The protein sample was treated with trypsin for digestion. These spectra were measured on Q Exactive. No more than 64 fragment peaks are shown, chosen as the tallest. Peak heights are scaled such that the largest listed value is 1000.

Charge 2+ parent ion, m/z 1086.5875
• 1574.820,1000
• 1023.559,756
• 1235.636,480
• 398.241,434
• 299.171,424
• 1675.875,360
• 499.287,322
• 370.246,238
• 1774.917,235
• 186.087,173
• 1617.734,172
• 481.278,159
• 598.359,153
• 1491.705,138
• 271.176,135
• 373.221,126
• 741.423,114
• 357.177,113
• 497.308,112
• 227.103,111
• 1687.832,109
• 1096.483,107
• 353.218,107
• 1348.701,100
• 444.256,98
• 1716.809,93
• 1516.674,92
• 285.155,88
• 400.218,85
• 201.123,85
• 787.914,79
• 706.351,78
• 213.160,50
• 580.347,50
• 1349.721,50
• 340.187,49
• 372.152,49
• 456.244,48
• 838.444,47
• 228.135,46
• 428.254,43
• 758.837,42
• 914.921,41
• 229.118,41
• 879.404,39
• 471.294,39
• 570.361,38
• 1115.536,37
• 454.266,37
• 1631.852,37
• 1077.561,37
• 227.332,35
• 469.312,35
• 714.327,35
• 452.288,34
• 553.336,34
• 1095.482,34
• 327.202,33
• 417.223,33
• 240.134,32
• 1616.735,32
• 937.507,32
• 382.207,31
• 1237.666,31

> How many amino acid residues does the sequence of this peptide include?
It contains 22 residues.

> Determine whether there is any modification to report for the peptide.
Negative.

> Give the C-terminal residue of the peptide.
Arginine, written R.

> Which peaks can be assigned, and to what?
373.221 is y3 | 444.256 is y4 | 741.423 is y7 | 1023.559 is y10 | 1235.636 is y12 | 1574.820 is y15 | 787.914 is y15^2+ | 1675.875 is y16 | 838.444 is y16^2+ | 1774.917 is y17 | 937.507 is y18^2+ | 186.087 is b3 | 299.171 is b4 | 398.241 is b5 | 497.308 is b6 | 598.359 is b7 | 580.347 is b7-18 | 271.176 is a4 | 370.246 is a5 | 469.312 is a6 | 570.361 is a7 | 201.123 is int. VT | 213.160 is int. LV | 227.103 is int. PE | 340.187 is int. PEL

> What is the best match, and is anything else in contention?
1. GGALVVTPELPDPANPSLAPTR: high, 99%

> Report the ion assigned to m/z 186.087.
The ion b3 gives the peak at m/z 186.087; it corresponds to the first 3 residues (GGA), charge 1+.

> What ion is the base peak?
m/z 1574.820 is due to y15, that is, the last 15 residues (PELPDPANPSLAPTR), charge 1+.

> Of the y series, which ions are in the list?
y3, y4, y7, y10, y12, y15, y16, y17 and y18.